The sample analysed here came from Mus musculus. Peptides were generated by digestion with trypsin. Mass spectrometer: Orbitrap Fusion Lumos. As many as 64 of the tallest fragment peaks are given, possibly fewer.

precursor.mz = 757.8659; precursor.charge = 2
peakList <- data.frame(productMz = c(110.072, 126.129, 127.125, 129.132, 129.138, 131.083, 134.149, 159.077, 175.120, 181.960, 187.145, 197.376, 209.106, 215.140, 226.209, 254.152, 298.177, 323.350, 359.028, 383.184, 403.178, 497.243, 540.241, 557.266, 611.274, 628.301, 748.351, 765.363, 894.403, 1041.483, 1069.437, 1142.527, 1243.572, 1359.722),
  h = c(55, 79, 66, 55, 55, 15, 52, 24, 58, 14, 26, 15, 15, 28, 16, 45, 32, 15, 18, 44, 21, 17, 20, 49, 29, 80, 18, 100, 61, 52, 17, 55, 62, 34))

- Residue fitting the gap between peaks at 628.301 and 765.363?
  Gap 137.062: histidine (H), residue mass 137.059.

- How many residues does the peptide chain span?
  Residues: 13.

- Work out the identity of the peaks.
  y(1) = 175.120; y(4) = 557.266; y(5) = 628.301; y(6) = 765.363; y(6)(2+) = 383.184; y(7) = 894.403; y(8) = 1041.483; y(9) = 1142.527; y(10) = 1243.572; b(2) = 159.077; y(3)-NH3 = 403.178; y(4)-NH3 = 540.241; y(5)-NH3 = 611.274; b(3)-H2O = 254.152; a(2) = 131.083; internal TI-CO = 187.145; internal HA = 209.106; internal TI = 215.140; immonium H = 110.072

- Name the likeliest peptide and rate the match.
  GTITTFEHAHNMR (high, 99%)

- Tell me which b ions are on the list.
  b2.

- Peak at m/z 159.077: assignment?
  m/z 159.077 is due to b(2), that is, the first 2 residues (GT), charge 1+.